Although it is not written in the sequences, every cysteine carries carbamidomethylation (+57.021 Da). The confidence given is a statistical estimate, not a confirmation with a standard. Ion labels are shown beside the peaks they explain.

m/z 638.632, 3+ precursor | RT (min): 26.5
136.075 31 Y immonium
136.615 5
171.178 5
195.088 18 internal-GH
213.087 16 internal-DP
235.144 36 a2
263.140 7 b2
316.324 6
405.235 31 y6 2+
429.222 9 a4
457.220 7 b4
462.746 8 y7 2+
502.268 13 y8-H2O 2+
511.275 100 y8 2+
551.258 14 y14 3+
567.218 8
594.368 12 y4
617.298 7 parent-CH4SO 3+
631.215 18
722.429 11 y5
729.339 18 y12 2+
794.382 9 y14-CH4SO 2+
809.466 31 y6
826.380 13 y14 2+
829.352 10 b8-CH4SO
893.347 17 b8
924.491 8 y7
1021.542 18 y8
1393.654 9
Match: YVGHSM(+15.99)SDPDSQYRKK (confidence 90%)
Calculated monoisotopic mass: 1912.8738 Da; Share of listed intensity explained: 90%; Bond coverage: 7 of 15; Observed mass: 1912.874 Da

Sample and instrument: Species in the dataset: Leishmania tarentolae and Trypanosoma cruzi cruzi. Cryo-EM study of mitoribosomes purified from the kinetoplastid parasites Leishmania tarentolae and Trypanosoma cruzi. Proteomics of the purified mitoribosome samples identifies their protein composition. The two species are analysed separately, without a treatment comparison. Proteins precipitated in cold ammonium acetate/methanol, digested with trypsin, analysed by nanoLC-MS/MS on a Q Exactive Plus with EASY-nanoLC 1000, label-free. Digestion enzyme: trypsin.